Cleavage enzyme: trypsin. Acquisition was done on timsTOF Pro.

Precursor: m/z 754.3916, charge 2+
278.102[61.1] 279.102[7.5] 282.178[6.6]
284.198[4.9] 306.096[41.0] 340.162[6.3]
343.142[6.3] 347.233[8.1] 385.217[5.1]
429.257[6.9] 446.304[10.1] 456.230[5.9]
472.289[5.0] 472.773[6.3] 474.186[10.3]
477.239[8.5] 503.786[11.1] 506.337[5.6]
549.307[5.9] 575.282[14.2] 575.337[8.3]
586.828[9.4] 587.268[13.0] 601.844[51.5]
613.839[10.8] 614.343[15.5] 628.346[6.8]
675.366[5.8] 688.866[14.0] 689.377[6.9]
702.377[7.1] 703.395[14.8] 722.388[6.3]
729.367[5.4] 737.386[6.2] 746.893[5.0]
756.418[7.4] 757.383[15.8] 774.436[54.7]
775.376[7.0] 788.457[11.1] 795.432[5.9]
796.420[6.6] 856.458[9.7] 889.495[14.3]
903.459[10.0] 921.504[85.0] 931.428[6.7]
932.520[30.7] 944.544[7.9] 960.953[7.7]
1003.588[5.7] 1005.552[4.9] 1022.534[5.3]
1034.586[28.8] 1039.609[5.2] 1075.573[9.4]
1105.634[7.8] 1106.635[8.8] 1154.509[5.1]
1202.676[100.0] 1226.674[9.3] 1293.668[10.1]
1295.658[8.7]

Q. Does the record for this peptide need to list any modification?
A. Affirmative: propionamide on C2.

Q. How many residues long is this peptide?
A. The peptide has 13 residues.

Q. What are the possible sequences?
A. MC(pam)PAIFAQEVSLK [confident, 99%]

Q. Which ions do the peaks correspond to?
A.
m/z 347.233: y(3)
m/z 446.304: y(4)
m/z 575.337: y(5)
m/z 703.395: y(6)
m/z 774.436: y(7)
m/z 921.504: y(8)
m/z 1034.586: y(9)
m/z 1105.634: y(10)
m/z 1202.676: y(11)
m/z 601.844: y(11) 2+
m/z 688.866: y(12) 2+
m/z 306.096: b(2)
m/z 474.186: b(4)
m/z 587.268: b(5)
m/z 756.418: y(7)-H2O
m/z 278.102: a(2)
m/z 343.142: int(C(pam)PA)
m/z 456.230: int(C(pam)PAI)
m/z 628.346: int(PAIFAQ)
m/z 1106.635: y(10) iso1

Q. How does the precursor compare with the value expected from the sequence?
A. Since the calculated m/z is 754.3860, the error works out to +7.4 ppm.

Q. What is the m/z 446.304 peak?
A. That peak, m/z 446.304, is y(4): the last 4 residues (VSLK), charge 1+.

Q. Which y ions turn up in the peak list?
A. y3, y4, y5, y6, y7, y8, y9, y10, y11 and y12.

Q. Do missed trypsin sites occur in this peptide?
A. No missed cleavages.